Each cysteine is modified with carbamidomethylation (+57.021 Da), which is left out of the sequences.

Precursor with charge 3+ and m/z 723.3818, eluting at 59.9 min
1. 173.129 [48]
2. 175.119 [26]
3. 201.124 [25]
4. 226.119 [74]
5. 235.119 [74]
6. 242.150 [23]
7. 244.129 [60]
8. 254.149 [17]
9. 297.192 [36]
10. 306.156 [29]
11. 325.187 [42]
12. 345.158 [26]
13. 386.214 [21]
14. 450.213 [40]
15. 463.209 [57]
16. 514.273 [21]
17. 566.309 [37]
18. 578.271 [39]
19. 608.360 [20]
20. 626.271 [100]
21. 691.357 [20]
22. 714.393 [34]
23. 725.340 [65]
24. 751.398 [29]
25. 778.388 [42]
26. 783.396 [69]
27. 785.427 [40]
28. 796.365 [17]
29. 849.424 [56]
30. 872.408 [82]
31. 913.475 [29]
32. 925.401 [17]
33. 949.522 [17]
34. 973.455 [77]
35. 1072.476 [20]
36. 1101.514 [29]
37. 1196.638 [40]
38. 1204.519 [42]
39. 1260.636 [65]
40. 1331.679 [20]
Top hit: AATVFLPHAPQSVASLQGAM[+15.9949]R
Chance of being right: 99%
Formula: C95H154N28O28S; Bonds covered: 11 of 20; Organism: Ectocarpus siliculosus; Order taken from the database: A1-T3, F5-L6, P7-H8, P10-V13, G18-M20
Fragment ions: 175.119 y1 | 226.119 b3-H2O | 244.129 b3 | 306.156 PHA internal | 325.187 b4-H2O | 386.214 y4-CH4SO | 450.213 y4 | 514.273 y5-CH4SO | 578.271 y5 | 691.357 y6 | 714.393 y7-CH4SO | 751.398 y15-CH4SO²⁺ | 778.388 y7 | 783.396 y15²⁺ | 785.427 y8-CH4SO | 849.424 y8 | 913.475 y17²⁺ | 1196.638 y12-CH4SO | 1260.636 y12 | 1331.679 y13

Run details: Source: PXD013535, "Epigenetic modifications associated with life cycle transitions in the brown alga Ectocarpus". The sample originates from Ectocarpus siliculosus. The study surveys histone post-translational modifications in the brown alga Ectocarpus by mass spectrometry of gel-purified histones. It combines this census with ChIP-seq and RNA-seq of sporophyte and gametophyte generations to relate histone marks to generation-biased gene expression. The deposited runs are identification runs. Experimental condition: strain: Ec32; material: histones from isolated nuclei; extract: acid-extracted histones, SDS-PAGE gel band, protease digest. Proteins were subjected to digestion with trypsin. Instrument = Q Exactive HF-X; fragmentation = HCD.